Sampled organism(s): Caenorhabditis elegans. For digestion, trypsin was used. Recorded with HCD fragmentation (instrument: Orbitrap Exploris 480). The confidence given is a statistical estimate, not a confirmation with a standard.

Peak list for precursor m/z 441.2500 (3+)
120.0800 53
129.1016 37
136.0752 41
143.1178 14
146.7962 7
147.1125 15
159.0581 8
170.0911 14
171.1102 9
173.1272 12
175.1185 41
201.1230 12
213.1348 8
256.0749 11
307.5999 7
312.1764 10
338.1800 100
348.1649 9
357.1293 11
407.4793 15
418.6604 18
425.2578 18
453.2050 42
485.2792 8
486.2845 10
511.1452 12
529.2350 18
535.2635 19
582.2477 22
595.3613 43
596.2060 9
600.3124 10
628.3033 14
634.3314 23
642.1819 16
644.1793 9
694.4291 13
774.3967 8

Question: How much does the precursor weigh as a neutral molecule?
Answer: The calculation (m/z − 1.00728) × 3 returns 1320.728 Da.

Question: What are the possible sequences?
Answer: HVEYVVGILHR (confidence 99%)

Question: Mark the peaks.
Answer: immonium Y 136.0752 | internal GI-CO 143.1178 | internal GI 171.1102 | y1 175.1185 | y3++ 213.1348 | y2 312.1764 | a3 338.1800 | b3-H2O 348.1649 | y3 425.2578 | b4 529.2350 | y5 595.3613 | a5 600.3124 | b5 628.3033 | y6 694.4291

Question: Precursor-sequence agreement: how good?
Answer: The mass error is -1.6 ppm, as the calculated m/z is 441.2507.

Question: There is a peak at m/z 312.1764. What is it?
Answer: Peak m/z 312.1764 -> y2: the last 2 residues (HR), charge 1+.

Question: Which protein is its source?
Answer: RNA helicase (CELE_Y94H6A.5, Q688Z3), residues 277 to 287.

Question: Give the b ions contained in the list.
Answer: b4 and b5.